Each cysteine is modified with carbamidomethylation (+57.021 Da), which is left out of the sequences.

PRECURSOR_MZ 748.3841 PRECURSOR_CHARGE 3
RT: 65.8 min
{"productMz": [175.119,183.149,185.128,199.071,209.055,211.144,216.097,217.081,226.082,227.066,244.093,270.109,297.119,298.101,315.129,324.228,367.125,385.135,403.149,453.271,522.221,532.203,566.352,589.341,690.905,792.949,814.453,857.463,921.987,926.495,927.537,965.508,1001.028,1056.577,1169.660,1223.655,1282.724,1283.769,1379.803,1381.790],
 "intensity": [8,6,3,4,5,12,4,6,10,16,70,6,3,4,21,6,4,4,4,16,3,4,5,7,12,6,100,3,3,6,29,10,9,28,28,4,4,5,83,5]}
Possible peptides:
  DQASEEGFPLIELPQGTQKR [confident]
Modified residues: none | Elemental formula: C97H155N27O34 | Mass error: +3.3 ppm | Explained intensity: 83% | Source protein: Glycosyltransferase 2 (SMACR_04803, A0A8S9A413) | Location: 266-285 | Species: Sordaria macrospora | Residues whose order the peaks leave open: D1-Q2, S4-F8, P9-L10, P14-Q15, G16-K19
Interpreted peaks:
y(1)	175.119
int PL-CO	183.149
int SE-H2O	199.071
int PL	211.144
a(2)	216.097
int SE	217.081
b(2)-H2O	226.082
b(2)-NH3	227.066
b(2)	244.093
b(3)-H2O	297.119
b(3)-NH3	298.101
b(3)	315.129
int PLI	324.228
b(4)-NH3	385.135
int PLIE	453.271
int PLIEL	566.352
y(5)	589.341
y(7)	814.453
y(8)	927.537
y(9)	1056.577
y(10)	1169.660
y(12)	1379.803

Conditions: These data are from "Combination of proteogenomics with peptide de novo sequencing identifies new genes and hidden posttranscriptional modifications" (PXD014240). Sample: Sordaria macrospora. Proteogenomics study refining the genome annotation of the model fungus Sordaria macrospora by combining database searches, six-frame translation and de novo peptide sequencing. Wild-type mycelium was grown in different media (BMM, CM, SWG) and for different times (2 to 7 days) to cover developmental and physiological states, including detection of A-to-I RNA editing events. Experimental condition: strain: R19027 (wild type); genotype: wild type; genome: PRJNA391581; material: mycelium; time: 7 days; medium: BMM liquid medium; method: trypsin digestion, pH 8. Protease: trypsin.